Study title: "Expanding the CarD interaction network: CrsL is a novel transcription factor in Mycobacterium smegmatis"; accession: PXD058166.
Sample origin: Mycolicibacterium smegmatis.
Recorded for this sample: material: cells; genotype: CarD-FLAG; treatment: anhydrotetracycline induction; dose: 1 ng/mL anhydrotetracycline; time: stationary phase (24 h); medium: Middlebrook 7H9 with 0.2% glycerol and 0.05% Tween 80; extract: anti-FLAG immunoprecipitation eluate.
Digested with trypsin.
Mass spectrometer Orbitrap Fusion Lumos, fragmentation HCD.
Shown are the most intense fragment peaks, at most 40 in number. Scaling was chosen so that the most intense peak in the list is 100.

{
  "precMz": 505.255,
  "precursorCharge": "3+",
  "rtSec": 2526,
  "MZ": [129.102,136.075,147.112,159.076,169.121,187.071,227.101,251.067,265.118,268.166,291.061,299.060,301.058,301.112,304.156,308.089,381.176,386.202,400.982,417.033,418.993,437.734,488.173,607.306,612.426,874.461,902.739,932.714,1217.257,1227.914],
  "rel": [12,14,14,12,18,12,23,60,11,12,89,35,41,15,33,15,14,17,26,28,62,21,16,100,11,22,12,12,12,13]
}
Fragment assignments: 147.112 (y1+) | 607.306 (y5+) | 304.156 (y5++) | 874.461 (y8+) | 437.734 (y8++) | 187.071 (b2+) | 301.112 (b3+) | 129.102 (y1-H2O+) | 159.076 (a2+) | 268.166 (int(PGI)) | 381.176 (int(PEPG))
Interpretation: GENIPEPGIPESFK - high, 90%
Intensity explained: 34% | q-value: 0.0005 | Observed mass: 1512.743 Da